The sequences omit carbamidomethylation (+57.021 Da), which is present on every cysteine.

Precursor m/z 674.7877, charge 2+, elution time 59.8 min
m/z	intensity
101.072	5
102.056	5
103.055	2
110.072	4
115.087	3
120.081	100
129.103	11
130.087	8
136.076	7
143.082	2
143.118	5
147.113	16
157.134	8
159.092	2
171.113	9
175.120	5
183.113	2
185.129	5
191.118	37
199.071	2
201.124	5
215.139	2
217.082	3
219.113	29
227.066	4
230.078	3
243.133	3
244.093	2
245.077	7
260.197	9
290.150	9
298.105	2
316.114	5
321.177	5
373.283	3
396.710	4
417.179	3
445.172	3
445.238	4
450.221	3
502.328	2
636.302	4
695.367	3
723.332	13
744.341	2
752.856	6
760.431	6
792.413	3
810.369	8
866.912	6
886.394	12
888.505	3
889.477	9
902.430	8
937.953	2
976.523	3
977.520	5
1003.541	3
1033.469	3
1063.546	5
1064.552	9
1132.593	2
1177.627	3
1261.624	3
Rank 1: EDAFYSWESSK
ID confidence: 99%
Could also be: none in contention
Modified residues: none
Monoisotopic mass: 1347.5619 Da
Intensity explained: 45%
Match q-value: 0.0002
Protein's organism: Homo sapiens
Residues whose order the peaks leave open: E1-D2
Ions assigned:
147.113: y1
321.177: y3
450.221: y4
636.302: y5
723.332: y6
886.394: y7
1033.469: y8
245.077: b2
316.114: b3
129.103: y1-H2O
130.087: y1-NH3
227.066: b2-H2O
298.105: b3-H2O
445.172: b4-H2O
102.056: a1
217.082: a2
120.081: imm F
136.076: imm Y
159.092: imm W
Looks chimeric with: FAALDNEEEDKEEEIIK/3 at m/z 674.66, with b2 219.113, y2 260.197, b3 290.150, y3 373.283, y4 502.328, y7 888.505, y10 1261.624

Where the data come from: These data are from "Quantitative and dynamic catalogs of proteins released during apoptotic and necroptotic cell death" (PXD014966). The biological source of the sample is Homo sapiens. Sample conditions: time: 7 h; method: label-free. The digest was prepared with trypsin. Fragment ions were generated by HCD.